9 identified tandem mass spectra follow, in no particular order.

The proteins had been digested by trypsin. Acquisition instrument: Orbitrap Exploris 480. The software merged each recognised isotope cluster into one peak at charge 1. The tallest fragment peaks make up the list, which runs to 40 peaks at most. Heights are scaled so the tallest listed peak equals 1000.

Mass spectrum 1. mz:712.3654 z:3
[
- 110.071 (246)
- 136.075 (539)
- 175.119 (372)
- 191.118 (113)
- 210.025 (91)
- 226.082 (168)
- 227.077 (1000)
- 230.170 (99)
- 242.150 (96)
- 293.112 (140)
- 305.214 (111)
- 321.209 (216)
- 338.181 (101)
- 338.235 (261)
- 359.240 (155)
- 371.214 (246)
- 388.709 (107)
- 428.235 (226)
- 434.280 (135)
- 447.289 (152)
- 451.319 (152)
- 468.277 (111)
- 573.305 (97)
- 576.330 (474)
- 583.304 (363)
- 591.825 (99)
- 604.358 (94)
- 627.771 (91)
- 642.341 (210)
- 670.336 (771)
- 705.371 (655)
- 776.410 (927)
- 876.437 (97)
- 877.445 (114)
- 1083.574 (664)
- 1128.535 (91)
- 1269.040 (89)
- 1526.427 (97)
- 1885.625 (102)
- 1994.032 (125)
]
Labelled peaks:
- 175.119: y1 +R
- 359.240: y3 +LA
- 876.437: y8
- 447.289: b2 +(tmtpro)-AA
- 576.330: b3 +E
- 705.371: b4 +E
- 776.410: b5 +A
- 305.214: cleaved tag
ID: (tmtpro)-AAEEALQNQSSDLDLAR, fairly confident

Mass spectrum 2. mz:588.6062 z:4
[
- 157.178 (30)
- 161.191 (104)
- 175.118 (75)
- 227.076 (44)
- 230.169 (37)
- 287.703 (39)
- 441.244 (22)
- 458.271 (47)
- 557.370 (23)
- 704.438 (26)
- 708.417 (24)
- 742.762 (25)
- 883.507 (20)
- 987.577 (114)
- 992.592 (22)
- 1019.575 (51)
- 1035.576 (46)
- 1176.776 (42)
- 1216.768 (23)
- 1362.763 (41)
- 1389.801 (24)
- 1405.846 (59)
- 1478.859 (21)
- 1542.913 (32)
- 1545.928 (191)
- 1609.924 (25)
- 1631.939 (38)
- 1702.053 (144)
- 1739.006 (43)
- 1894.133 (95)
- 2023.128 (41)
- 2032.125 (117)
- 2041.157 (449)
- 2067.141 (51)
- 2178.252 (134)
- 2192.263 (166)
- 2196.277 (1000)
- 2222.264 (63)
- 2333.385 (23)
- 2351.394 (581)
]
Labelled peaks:
- 175.118: y1 +R
- 458.271: y4 +PVS
- 1216.768: y9
- 287.703: b2++ +(tmtpro)-IR
- 1362.763: b10
- 1894.133: b12 +VK(tmtpro)
- 441.244: y4-NH3
- 557.370: b2-NH3
- 704.438: b3-NH3
- 987.577: b13-NH3++
- 2351.394: precursor
ID: (tmtpro)-IRFPETSGIGVK(tmtpro)PVSR, fairly confident

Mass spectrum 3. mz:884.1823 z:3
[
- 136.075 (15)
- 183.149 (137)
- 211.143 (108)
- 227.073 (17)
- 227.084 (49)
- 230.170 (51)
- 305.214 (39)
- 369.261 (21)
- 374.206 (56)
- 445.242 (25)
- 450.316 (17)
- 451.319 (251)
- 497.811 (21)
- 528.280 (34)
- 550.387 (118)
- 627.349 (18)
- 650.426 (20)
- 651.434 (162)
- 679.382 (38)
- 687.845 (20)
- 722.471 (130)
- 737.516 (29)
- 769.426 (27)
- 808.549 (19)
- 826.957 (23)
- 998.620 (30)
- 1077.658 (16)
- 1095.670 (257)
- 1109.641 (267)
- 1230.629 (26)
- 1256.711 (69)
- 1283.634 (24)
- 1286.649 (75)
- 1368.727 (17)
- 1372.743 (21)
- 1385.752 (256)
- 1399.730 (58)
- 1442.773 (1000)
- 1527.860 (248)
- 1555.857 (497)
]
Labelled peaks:
- 451.319: y1 +K(tmtpro)
- 550.387: y2 +V
- 651.434: y3 +T
- 722.471: y4 +A
- 998.620: y6 +IY
- 1095.670: y7 +P
- 737.516: b1 +(tmtpro)-K(tmtpro)
- 369.261: b1++
- 808.549: b2 +A
- 497.811: b4++ +GE
- 1109.641: b5 +D
- 1256.711: b6 +F
- 1385.752: b7 +E
- 1442.773: b8 +G
- 1555.857: b9 +I
- 826.957: b10++ +P
- 1077.658: y7-H2O
- 1368.727: b7-NH3
- 769.426: b9-H2O++
- 1527.860: a9
- 183.149: int(IP-CO)
- 211.143: int(IP)
- 374.206: int(PIY)
- 445.242: int(PIYA)
- 136.075: imm(Y)
- 305.214: cleaved tag
ID: (tmtpro)-K(tmtpro)AGEDFEGIPIYATVK(tmtpro), confident

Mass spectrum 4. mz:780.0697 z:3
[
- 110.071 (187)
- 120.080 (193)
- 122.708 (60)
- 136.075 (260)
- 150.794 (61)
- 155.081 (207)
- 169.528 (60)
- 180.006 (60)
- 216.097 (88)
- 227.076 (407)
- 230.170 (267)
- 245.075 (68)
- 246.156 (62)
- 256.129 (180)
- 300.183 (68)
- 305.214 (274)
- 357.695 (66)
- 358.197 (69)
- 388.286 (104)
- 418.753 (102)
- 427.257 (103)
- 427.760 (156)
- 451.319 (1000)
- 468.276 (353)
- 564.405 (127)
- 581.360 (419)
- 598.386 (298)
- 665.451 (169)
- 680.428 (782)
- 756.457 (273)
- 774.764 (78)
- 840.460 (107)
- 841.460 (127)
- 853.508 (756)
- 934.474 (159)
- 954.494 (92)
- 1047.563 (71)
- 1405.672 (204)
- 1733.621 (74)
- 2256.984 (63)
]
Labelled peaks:
- 451.319: y1 +K(tmtpro)
- 598.386: y2 +F
- 756.457: y4 +GT
- 853.508: y5 +P
- 427.257: y5++
- 468.276: b1 +(tmtpro)-Y
- 581.360: b2 +L
- 680.428: b3 +V
- 840.460: b4 +C(cam)
- 954.494: b5 +N
- 155.081: int(PG)
- 216.097: int(NT)
- 245.075: int(DE)
- 256.129: int(PGT)
- 120.080: imm(F)
- 136.075: imm(Y)
- 305.214: cleaved tag
ID: (tmtpro)-YLVC(cam)NTDEGEPGTFK(tmtpro), confident

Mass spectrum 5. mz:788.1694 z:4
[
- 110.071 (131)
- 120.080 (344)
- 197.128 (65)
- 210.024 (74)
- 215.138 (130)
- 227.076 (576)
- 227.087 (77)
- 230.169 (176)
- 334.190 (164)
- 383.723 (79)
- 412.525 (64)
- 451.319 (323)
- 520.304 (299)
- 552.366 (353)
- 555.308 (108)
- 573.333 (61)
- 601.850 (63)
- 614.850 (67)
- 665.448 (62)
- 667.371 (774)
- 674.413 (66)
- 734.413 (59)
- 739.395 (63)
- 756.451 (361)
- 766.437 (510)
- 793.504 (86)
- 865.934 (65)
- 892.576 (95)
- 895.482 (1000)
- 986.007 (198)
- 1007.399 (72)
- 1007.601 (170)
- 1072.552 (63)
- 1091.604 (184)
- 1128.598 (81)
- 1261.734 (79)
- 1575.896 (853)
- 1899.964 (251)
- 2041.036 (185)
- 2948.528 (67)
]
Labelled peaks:
- 451.319: y1 +K(tmtpro)
- 552.366: y2 +T
- 665.448: y3 +I
- 793.504: y4 +Q
- 892.576: y5 +V
- 1007.601: y6 +D
- 734.413: y10++
- 110.071: imm(H)
- 120.080: imm(F)
ID: (tmtpro)-AQFVEITAAGM(ox)NESHVHDVQITK(tmtpro), fairly confident

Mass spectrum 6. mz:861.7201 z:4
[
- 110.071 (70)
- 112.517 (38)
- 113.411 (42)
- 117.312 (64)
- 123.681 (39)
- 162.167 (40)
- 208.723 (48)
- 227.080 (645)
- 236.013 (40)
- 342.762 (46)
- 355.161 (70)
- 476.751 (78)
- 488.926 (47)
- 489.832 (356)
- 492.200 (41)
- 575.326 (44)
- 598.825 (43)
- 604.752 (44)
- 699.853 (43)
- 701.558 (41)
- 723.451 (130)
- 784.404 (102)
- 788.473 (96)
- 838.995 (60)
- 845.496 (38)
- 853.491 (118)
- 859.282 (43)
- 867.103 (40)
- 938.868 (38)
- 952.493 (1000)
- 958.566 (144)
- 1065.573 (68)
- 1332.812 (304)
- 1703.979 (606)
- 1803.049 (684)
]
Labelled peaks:
- 784.404: y8
- 952.493: y10 +PA
- 476.751: y10++
- 1065.573: y11 +L
- 489.832: b4++
- 1332.812: b7 +PEQ
- 723.451: b8++ +I
- 1703.979: b10 +EE
- 1803.049: b11 +V
- 958.566: b12++ +I
- 355.161: int(PEQ)
ID: (tmtpro)-AGLK(tmtpro)PEQIEEVIM(ox)GC(cam)VLPAGQGQAPAR, fairly confident

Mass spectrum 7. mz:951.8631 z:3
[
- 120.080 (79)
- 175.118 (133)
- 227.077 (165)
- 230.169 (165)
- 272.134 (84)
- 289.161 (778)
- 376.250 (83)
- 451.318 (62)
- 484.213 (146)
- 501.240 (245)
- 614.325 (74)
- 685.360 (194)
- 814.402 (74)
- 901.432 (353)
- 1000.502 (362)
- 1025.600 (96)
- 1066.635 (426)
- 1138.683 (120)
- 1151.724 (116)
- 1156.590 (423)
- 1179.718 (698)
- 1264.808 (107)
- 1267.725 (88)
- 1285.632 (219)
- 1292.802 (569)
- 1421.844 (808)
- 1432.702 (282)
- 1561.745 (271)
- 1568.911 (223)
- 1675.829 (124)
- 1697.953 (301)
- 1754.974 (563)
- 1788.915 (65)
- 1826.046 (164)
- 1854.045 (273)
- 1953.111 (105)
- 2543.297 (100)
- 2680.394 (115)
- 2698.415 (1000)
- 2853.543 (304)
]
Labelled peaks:
- 175.118: y1 +R
- 289.161: y2 +N
- 501.240: y4 +PD
- 614.325: y5 +L
- 685.360: y6 +A
- 814.402: y7 +E
- 901.432: y8 +S
- 1000.502: y9 +V
- 1156.590: y11 +GV
- 1285.632: y12 +E
- 1432.702: y13 +F
- 1561.745: y14 +E
- 376.250: b1 +(tmtpro)-A
- 1066.635: b4 +K(tmtpro)EE
- 1179.718: b5 +L
- 1292.802: b6 +I
- 1421.844: b7 +E
- 1568.911: b8 +F
- 1697.953: b9 +E
- 1754.974: b10 +G
- 1854.045: b11 +V
- 1953.111: b12 +V
- 272.134: y2-NH3
- 484.213: y4-NH3
- 1151.724: a5
- 1264.808: a6
- 1826.046: a11
- 2853.543: precursor
- 120.080: imm(F)
ID: (tmtpro)-AK(tmtpro)EELIEFEGVVSEALPDNR, fairly confident

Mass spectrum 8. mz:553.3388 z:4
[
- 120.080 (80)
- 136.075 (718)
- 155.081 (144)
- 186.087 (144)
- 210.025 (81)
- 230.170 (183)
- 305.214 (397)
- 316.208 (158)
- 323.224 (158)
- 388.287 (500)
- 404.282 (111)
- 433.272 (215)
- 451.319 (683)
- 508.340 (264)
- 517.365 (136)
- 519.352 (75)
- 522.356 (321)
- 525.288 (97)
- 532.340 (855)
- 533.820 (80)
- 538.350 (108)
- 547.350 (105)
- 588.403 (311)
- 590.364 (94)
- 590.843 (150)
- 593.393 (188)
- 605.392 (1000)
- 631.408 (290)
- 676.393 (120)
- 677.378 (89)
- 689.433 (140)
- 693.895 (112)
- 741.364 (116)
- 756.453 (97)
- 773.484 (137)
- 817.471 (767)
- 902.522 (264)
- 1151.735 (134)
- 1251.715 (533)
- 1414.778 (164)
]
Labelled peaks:
- 451.319: y1 +K(tmtpro)
- 508.340: y2 +G
- 605.392: y3 +P
- 519.352: y4++ +K(tmtpro)
- 1151.735: y5 +N
- 433.272: b2 +(tmtpro)-GA
- 532.340: b3 +V
- 631.408: b4 +V
- 817.471: b6 +AD
- 155.081: int(PG)
- 547.350: int(NK(tmtpro))
- 676.393: int(ENK(tmtpro))
- 305.214: cleaved tag
ID: (tmtpro)-GAVVADIENK(tmtpro)PGK(tmtpro), confident

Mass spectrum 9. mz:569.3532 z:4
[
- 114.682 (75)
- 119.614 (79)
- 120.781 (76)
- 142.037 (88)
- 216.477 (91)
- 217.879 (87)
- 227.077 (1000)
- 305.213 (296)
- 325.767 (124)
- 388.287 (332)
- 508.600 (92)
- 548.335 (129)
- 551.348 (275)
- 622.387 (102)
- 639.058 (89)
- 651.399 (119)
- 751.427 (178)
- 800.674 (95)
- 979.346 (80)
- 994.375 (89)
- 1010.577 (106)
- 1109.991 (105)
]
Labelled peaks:
- 651.399: y3 +AEK(tmtpro)
- 551.348: b2 +(tmtpro)-FV
- 622.387: b3 +A
- 751.427: b4 +E
- 305.213: cleaved tag
ID: (tmtpro)-FVAEIDK(tmtpro)LVAEK(tmtpro), fairly confident